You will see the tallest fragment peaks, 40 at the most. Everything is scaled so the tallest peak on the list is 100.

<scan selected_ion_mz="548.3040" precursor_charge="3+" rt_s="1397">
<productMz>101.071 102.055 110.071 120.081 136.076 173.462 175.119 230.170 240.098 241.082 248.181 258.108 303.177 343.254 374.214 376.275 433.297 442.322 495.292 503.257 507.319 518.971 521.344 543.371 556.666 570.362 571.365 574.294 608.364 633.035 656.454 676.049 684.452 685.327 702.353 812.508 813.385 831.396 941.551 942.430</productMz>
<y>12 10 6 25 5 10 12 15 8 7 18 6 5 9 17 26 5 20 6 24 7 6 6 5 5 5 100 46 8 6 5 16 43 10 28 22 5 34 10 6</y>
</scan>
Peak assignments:
mz,ion
175.119,y_1
303.177,y_2
374.214,y_3
503.257,y_4
574.294,y_5
702.353,y_6
831.396,y_7
343.254,b_1
442.322,b_2
571.365,b_3
684.452,b_4
812.508,b_5
941.551,b_6
685.327,y_6-17
813.385,y_7-18
942.430,y_8-17
543.371,a_3
656.454,a_4
240.098,internal QE-18
258.108,internal QE
101.071,immonium Q
102.055,immonium E
230.170,intact tag
Candidates, best first:
- (tmt)-LVELQEQAEAQR (prob. 99%)
Modifications: a TMT 6/10/11-plex tag on the N-terminus
Formula: C67[13C]4H120N19[15N]O24
Cleavages seen: 11 of 11
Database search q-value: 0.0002
Protein: Outer dynein arm-docking complex subunit 1 (ODAD1, Q96M63)
Location: 490-501
Species: Homo sapiens
Measured neutral mass: 1641.890 Da
Residues whose order the peaks leave open: none

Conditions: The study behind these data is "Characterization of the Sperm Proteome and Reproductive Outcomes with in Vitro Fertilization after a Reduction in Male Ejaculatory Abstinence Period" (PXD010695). Organism: Homo sapiens. Recorded for this sample: material: sperm from semen; clinical group: normal. Digestion of the proteins employed trypsin. For these measurements the instrument was Orbitrap Fusion and fragmentation was done by HCD.